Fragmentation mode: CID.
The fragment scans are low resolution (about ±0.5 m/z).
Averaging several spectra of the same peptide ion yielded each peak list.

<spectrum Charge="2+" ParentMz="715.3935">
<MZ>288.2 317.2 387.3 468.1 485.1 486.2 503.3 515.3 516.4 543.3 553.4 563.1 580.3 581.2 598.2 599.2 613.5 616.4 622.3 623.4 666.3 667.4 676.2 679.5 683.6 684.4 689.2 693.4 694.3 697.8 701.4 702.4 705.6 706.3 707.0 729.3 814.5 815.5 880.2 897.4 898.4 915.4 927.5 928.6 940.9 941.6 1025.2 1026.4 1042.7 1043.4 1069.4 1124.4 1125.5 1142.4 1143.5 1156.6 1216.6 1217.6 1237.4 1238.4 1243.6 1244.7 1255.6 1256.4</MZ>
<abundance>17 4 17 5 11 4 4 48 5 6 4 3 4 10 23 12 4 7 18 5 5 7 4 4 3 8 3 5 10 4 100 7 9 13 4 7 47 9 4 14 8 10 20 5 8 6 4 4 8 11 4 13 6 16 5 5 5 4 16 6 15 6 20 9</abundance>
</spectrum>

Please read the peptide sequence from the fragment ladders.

Precursor neutral mass is 1428.772 Da (m/z 715.3935, charge state 2+).

From a start of water plus a proton (19.018), the y ions read from the C-terminal end:
y2 288.2: +269.2 = a mass that would fit L/I + R
y3 387.3: +99.1 = V
y4 515.3: +128.0 = K/Q
y5 701.4: +186.1 = W
y6 814.5: +113.1 = L/I
y7 927.5: +113.0 = L/I
y8 1042.7: +115.2 = D
y9 1156.6: +113.9 = N
y10 1243.6: +87.0 = S
Last y ion to whole peptide (MH+): 186.2 = a mass that would fit W, or A + D, or E + G, or S + V

With a proton (1.007) as the starting point, the b ladder from the N-terminus reads:
b(n) 503.3: +502.3 = a gap of unknown composition
b(n) 729.3: +226.0 = a mass that would fit E + P, or L/I + L/I
b(n) 915.4: +186.1 = W
b(n) 1043.4: +128.0 = K/Q
b(n) 1142.4: +99.0 = V
b(n) 1255.6: +113.2 = L/I
Between the last b ion and the whole peptide (MH+ - H2O): 156.2 = R

These singly charged ions give only part of the sequence: [186.2 Da]SNDLLW(K/Q)VLR. Each L may be isoleucine.

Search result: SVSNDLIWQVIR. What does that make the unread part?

SV weighs 186.100, for the gap of 186.2.
Peptide mass: 1428.773 Da (calculated).

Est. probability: 99%
What each peak is:
mz,ion
288.2,y2
387.3,y3
485.1,b5-H2O
503.3,b5
515.3,y4
516.4,y4 isotope
598.2,b6-H2O
622.3,y10++
684.4,y5-NH3
701.4,y5
702.4,y5 isotope
706.3,precursor-H2O++
729.3,b7
814.5,y6
815.5,y6 isotope
897.4,b8-H2O
915.4,b8
927.5,y7
928.6,y7 isotope
1026.4,b9-NH3
1042.7,y8
1043.4,b9
1142.4,b10
1143.5,b10 isotope
1156.6,y9
1243.6,y10
1244.7,y10 isotope
1255.6,b11
1256.4,b11 isotope